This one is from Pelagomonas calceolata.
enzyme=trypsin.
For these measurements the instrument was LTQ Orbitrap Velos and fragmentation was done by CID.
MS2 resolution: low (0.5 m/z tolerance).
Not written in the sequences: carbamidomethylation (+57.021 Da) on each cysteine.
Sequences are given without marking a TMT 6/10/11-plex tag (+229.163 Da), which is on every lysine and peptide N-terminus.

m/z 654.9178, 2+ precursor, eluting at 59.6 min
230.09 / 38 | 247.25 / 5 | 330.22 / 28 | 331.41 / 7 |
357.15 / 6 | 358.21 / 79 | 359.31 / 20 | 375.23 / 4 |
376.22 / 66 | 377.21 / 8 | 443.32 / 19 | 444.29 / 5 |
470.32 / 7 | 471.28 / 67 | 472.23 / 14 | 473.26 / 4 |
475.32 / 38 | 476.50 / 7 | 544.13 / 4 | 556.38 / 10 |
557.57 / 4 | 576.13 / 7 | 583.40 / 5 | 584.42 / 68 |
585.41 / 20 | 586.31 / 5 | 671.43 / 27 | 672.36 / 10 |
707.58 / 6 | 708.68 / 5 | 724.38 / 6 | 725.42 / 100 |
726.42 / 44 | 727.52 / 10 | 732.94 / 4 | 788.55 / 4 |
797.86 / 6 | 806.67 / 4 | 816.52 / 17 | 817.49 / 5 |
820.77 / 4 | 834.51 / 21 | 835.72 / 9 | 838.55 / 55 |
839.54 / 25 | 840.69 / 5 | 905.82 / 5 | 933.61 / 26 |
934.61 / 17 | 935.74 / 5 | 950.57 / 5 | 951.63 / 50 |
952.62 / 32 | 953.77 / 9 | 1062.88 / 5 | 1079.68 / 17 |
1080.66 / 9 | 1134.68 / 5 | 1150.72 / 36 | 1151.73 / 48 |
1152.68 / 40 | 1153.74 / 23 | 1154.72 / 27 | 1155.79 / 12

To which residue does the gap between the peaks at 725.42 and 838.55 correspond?
Peak-to-peak difference 113.13; matches leucine or isoleucine (L/I), residue mass 113.08.

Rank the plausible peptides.
QLLSYVK
Estimated probability: 0.99

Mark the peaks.
a1 330.22 | b1 358.21 | b1 isotope 359.31 | y1 376.22 | y1 isotope 377.21 | a2 443.32 | b2 471.28 | b2 isotope 472.23 | y2 475.32 | a3 556.38 | b3 584.42 | b3 isotope 585.41 | b4 671.43 | b4 isotope 672.36 | y4 725.42 | y4 isotope 726.42 | b5-18 816.52 | b5 834.51 | y5 838.55 | y5 isotope 839.54 | b6 or y6-18 933.61 | y6 951.63 | y6 isotope 952.62

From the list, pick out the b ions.
b1, b2, b3, b4 and b5.

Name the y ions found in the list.
y1, y2, y4, y5 and y6.

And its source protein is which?
Ribosomal protein S4 (PCAL00307_LOCUS1030, A0A7S4E264), residues 71 to 77.